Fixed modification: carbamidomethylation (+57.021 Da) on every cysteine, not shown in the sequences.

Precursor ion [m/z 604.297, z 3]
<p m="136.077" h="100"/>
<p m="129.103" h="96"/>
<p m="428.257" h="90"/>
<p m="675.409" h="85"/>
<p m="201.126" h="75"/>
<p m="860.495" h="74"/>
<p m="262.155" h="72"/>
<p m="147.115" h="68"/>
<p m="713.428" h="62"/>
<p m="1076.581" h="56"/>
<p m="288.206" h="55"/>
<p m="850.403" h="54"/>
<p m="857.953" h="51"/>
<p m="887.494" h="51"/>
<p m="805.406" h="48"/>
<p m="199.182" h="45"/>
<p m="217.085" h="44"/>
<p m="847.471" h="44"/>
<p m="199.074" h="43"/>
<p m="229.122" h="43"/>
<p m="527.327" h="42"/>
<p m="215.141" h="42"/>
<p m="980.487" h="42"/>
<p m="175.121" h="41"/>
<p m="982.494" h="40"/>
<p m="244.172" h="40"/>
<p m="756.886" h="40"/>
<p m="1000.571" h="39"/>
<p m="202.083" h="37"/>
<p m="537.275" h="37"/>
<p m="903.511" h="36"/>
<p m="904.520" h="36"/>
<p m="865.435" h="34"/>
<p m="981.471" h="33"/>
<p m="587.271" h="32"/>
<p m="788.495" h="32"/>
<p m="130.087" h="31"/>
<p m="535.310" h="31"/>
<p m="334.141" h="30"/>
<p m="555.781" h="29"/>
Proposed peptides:
1. SNPPLESHVGWVMDSR (75%)
Precursor neutral mass: 1809.869 Da
Peak annotations:
<p m="136.077" h="100"/> [unknown]
<p m="129.103" h="96"/> [unknown]
<p m="428.257" h="90"/> [unknown]
<p m="675.409" h="85"/> [unknown]
<p m="201.126" h="75"/> [unknown]
<p m="860.495" h="74"/> [unknown]
<p m="262.155" h="72"/> [y2]
<p m="147.115" h="68"/> [unknown]
<p m="713.428" h="62"/> [unknown]
<p m="1076.581" h="56"/> [unknown]
<p m="288.206" h="55"/> [unknown]
<p m="850.403" h="54"/> [y7]
<p m="857.953" h="51"/> [unknown]
<p m="887.494" h="51"/> [unknown]
<p m="805.406" h="48"/> [y14(2+)]
<p m="199.182" h="45"/> [unknown]
<p m="217.085" h="44"/> [unknown]
<p m="847.471" h="44"/> [unknown]
<p m="199.074" h="43"/> [unknown]
<p m="229.122" h="43"/> [unknown]
<p m="527.327" h="42"/> [unknown]
<p m="215.141" h="42"/> [unknown]
<p m="980.487" h="42"/> [unknown]
<p m="175.121" h="41"/> [y1]
<p m="982.494" h="40"/> [unknown]
<p m="244.172" h="40"/> [unknown]
<p m="756.886" h="40"/> [y13(2+)]
<p m="1000.571" h="39"/> [unknown]
<p m="202.083" h="37"/> [b2]
<p m="537.275" h="37"/> [y14(3+)]
<p m="903.511" h="36"/> [unknown]
<p m="904.520" h="36"/> [unknown]
<p m="865.435" h="34"/> [unknown]
<p m="981.471" h="33"/> [unknown]
<p m="587.271" h="32"/> [y10(2+)]
<p m="788.495" h="32"/> [unknown]
<p m="130.087" h="31"/> [unknown]
<p m="535.310" h="31"/> [unknown]
<p m="334.141" h="30"/> [unknown]
<p m="555.781" h="29"/> [unknown]

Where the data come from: The sample was sourced from Homo sapiens. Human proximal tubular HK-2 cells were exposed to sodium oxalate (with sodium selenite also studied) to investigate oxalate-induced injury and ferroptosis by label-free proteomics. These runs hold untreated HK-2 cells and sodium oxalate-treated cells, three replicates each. Protease for the digest: trypsin. Fragmentation by HCD; spectra measured on Q Exactive.